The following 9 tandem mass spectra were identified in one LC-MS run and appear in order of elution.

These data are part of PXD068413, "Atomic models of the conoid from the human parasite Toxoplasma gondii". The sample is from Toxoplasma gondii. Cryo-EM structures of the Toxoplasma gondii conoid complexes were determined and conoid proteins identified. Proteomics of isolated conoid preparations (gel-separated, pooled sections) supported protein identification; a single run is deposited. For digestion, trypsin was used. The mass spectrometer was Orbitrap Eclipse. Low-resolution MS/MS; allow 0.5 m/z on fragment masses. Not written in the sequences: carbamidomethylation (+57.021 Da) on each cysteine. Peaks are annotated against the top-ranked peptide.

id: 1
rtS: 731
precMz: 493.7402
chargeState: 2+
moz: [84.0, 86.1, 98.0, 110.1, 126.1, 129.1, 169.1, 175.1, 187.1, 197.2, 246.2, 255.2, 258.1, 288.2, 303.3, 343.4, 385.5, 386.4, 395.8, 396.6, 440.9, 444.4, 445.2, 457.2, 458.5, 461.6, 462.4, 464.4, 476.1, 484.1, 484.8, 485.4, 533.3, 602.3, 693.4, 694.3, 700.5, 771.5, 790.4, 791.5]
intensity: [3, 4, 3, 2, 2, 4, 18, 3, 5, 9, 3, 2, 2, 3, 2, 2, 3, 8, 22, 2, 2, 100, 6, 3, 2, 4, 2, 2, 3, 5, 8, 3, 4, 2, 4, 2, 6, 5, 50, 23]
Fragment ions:
| m/z | ion |
|---|---|
| 175.1 | y1 +R |
| 533.3 | y5 |
| 693.4 | y6 +C |
| 790.4 | y7 +P |
| 395.8 | y7++ |
| 444.4 | y8++ +P |
| 197.2 | b2 +VP |
| 255.2 | y2-NH3 |
| 169.1 | a2 |
| 484.8 | parent-H2O++ |
| 694.3 | y6 13C |
| 791.5 | y7 13C |
Interpretation: VPPCSSSPR, 0.98
Modifications: only the fixed ones

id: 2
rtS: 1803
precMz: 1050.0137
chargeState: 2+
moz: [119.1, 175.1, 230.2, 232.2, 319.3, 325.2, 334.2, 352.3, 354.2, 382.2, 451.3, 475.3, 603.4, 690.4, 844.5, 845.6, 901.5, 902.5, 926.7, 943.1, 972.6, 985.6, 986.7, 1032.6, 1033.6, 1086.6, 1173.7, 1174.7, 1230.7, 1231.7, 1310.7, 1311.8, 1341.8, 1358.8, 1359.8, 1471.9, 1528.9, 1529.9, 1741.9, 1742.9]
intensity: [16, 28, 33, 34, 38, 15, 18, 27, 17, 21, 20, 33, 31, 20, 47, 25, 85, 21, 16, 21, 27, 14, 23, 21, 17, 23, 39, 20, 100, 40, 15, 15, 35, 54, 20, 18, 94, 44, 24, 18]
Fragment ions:
| m/z | ion |
|---|---|
| 175.1 | y1 +R |
| 319.3 | y3 +GS |
| 475.3 | y5 +GV |
| 603.4 | y7 +GA |
| 690.4 | y8 +S |
| 844.5 | y10 +PG |
| 901.5 | y11 +G |
| 972.6 | y12 +A |
| 1086.6 | y13 +N |
| 1173.7 | y14 +S |
| 1230.7 | y15 +G |
| 1358.8 | y16 +Q |
| 1471.9 | y17 +L |
| 1528.9 | y18 +G |
| 1741.9 | y21 +GGV |
| 230.2 | b2 +TQ |
| 985.6 | a11 |
| 926.7 | b10 or y22-H2O++ |
| 845.6 | y10 13C |
| 902.5 | y11 13C |
| 1174.7 | y14 13C |
| 1231.7 | y15 13C |
| 1359.8 | y16 13C |
| 1529.9 | y18 13C |
| 1742.9 | y21 13C |
Interpretation: TQQGGVGLQGSNAGPGSGAGVGSR, 0.99
Modifications: none

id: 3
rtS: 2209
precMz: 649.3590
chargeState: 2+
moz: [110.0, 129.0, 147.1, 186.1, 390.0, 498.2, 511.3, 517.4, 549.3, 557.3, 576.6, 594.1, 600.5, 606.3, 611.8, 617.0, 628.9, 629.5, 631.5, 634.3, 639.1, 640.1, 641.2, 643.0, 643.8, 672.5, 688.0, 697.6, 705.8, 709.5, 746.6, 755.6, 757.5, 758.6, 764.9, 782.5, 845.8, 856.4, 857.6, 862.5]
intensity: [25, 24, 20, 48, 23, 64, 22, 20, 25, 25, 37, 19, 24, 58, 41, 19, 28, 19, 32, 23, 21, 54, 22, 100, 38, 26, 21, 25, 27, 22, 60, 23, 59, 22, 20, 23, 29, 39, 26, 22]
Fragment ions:
| m/z | ion |
|---|---|
| 147.1 | y1 +K |
| 557.3 | y5 |
| 757.5 | y7 +AE |
| 856.4 | y8 +V |
| 186.1 | b2 +GQ |
| 129.0 | y1-H2O |
| 640.1 | parent-H2O++ |
| 758.6 | y7 13C |
| 857.6 | y8 13C |
Interpretation: GQGQAVAESPLLK, 0.90
Modifications: none

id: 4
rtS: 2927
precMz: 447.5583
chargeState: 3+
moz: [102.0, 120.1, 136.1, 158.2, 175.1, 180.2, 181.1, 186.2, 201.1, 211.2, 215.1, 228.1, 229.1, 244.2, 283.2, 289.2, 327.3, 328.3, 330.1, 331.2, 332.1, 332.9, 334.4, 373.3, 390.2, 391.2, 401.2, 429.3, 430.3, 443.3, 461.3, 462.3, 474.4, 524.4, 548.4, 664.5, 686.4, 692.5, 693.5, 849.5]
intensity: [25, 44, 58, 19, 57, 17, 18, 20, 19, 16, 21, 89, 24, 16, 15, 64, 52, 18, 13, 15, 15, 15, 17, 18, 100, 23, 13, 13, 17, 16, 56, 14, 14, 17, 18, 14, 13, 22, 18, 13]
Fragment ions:
| m/z | ion |
|---|---|
| 175.1 | y1 +R |
| 289.2 | y3 +GG |
| 390.2 | y4 +T |
| 461.3 | y5 +A |
| 228.1 | b2 +IN |
| 327.3 | b3 +V |
| 474.4 | b4 +F |
| 215.1 | y2-NH3 |
| 443.3 | y5-H2O |
| 849.5 | y8-H2O |
| 548.4 | y10-H2O++ |
| 211.2 | b2-NH3 |
| 120.1 | F immonium |
| 136.1 | Y immonium |
| 391.2 | y4 13C |
| 462.3 | y5 13C |
Interpretation: INVFYNEATGGR, 0.99
Modifications: none

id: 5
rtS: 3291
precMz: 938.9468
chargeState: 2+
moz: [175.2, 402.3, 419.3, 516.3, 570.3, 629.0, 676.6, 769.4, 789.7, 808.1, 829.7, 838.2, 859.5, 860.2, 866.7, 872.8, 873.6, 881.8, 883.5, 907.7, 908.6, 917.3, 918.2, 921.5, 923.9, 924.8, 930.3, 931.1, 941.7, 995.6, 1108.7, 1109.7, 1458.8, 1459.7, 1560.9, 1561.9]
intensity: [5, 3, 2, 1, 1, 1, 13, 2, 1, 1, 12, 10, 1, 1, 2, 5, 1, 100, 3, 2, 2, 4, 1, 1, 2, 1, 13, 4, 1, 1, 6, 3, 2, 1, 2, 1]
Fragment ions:
| m/z | ion |
|---|---|
| 419.3 | y3 +PFR |
| 1108.7 | y9 |
| 676.6 | y11++ +SR |
| 838.2 | y14++ +PPE |
| 881.8 | y15++ +S |
| 769.4 | b7 |
| 995.6 | b9 +PE |
| 1458.8 | b13 |
| 402.3 | y3-NH3 |
| 872.8 | y15-H2O++ |
| 930.3 | parent-H2O++ |
| 1109.7 | y9 13C |
| 1459.7 | b13 13C |
Interpretation: DSPPESRPETFTNPFR, 0.99
Modifications: none

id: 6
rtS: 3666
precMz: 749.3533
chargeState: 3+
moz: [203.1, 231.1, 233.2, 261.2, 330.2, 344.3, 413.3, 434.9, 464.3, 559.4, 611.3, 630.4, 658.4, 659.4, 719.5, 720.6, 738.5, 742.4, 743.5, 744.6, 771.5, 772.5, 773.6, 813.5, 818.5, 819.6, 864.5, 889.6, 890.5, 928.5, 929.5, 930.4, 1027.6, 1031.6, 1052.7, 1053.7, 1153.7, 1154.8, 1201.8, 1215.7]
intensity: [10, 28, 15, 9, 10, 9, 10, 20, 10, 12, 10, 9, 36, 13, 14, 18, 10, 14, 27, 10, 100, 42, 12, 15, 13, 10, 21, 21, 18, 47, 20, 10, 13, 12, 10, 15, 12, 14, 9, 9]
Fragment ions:
| m/z | ion |
|---|---|
| 464.3 | y4 |
| 611.3 | y5 +M(+15.99) |
| 742.4 | y6 +M |
| 813.5 | y7 +A |
| 928.5 | y8 +D |
| 1027.6 | y9 +V |
| 1215.7 | y11 +ST |
| 738.5 | y13++ +PY |
| 559.4 | b5 |
| 658.4 | b6 +V |
| 771.5 | b7 +L |
| 434.9 | b8++ +P |
| 1031.6 | b9 +Y |
| 818.5 | b15++ |
| 1201.8 | b11-H2O |
| 630.4 | a6 |
| 659.4 | b6 13C |
| 772.5 | b7 13C |
| 929.5 | y8 13C |
Interpretation: RDETGVLPYSTVDAMM(+15.99)TTSR, 0.95
Modifications: oxidation on M16

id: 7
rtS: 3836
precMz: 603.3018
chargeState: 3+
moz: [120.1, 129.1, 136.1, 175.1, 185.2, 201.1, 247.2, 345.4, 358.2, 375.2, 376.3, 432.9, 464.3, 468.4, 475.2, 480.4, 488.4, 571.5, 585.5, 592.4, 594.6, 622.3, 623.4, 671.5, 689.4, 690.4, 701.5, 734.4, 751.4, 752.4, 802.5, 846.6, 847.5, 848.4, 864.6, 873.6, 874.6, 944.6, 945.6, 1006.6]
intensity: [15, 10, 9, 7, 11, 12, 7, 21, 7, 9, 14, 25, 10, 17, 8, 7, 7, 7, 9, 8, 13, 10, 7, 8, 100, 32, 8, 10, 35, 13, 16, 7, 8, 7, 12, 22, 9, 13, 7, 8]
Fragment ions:
| m/z | ion |
|---|---|
| 464.3 | y4 |
| 592.4 | y5 +Q |
| 689.4 | y6 +P |
| 345.4 | y6++ |
| 802.5 | y7 +L |
| 873.6 | y8 +A |
| 944.6 | y9 +A |
| 247.2 | b2 +VM(+15.99) |
| 475.2 | b4 +NN |
| 622.3 | b5 +F |
| 751.4 | b6 +E |
| 376.3 | b6++ |
| 864.6 | b7 +L |
| 432.9 | b7++ |
| 468.4 | b8++ +A |
| 1006.6 | b9 +A |
| 129.1 | y1-H2O |
| 671.5 | y6-H2O |
| 734.4 | b6-NH3 |
| 847.5 | b7-NH3 |
| 120.1 | F immonium |
| 690.4 | y6 13C |
| 752.4 | b6 13C |
| 874.6 | y8 13C |
| 945.6 | y9 13C |
Interpretation: VM(+15.99)NNFELAALPQTSEK, 0.99
Modifications: oxidation on M2

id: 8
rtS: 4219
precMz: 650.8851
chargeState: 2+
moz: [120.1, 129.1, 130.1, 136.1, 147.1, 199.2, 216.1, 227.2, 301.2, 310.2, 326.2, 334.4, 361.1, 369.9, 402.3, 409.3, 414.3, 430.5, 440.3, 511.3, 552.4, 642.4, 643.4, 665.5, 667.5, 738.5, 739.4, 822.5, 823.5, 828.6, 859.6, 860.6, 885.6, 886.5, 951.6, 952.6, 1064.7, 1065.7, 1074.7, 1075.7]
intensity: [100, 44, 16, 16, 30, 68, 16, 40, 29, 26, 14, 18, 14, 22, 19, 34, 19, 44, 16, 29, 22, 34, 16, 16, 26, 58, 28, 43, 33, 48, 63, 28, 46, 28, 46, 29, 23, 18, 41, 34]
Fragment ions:
| m/z | ion |
|---|---|
| 147.1 | y1 +K |
| 402.3 | y4 +AAL |
| 859.6 | y8 |
| 430.5 | y8++ |
| 1074.7 | y10 +TN |
| 227.2 | b2 +LI |
| 129.1 | y1-H2O |
| 310.2 | b3-H2O |
| 199.2 | a2 |
| 414.3 | a4 |
| 511.3 | a5 |
| 120.1 | F immonium |
| 860.6 | y8 13C |
| 1075.7 | y10 13C |
Interpretation: LITNPNFVAALK, 0.90
Modifications: none

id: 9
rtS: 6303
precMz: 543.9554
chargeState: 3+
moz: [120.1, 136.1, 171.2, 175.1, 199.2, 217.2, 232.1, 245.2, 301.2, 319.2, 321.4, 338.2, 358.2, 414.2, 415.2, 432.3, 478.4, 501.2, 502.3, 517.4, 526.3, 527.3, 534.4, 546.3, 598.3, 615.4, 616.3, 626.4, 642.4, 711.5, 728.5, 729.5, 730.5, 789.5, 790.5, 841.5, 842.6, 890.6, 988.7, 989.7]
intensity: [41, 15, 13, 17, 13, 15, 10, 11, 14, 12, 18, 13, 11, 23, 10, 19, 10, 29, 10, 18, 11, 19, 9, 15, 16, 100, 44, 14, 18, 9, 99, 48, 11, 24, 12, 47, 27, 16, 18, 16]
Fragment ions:
| m/z | ion |
|---|---|
| 175.1 | y1 +R |
| 338.2 | y2 +Y |
| 501.2 | y3 +Y |
| 615.4 | y4 +N |
| 728.5 | y5 +L |
| 841.5 | y6 +L |
| 988.7 | y7 +F |
| 232.1 | b2 +CA |
| 319.2 | b3 +S |
| 432.3 | b4 +L |
| 642.4 | b6 +LP |
| 789.5 | b7 +F |
| 598.3 | y4-NH3 |
| 711.5 | y5-NH3 |
| 301.2 | b3-H2O |
| 414.2 | b4-H2O |
| 527.3 | b5-H2O |
| 517.4 | a5 |
| 120.1 | F immonium |
| 136.1 | Y immonium |
| 502.3 | y3 13C |
| 616.3 | y4 13C |
| 729.5 | y5 13C |
| 790.5 | b7 13C |
| 842.6 | y6 13C |
Interpretation: CASLLPFLLNYYR, 0.99
Modifications: only the fixed ones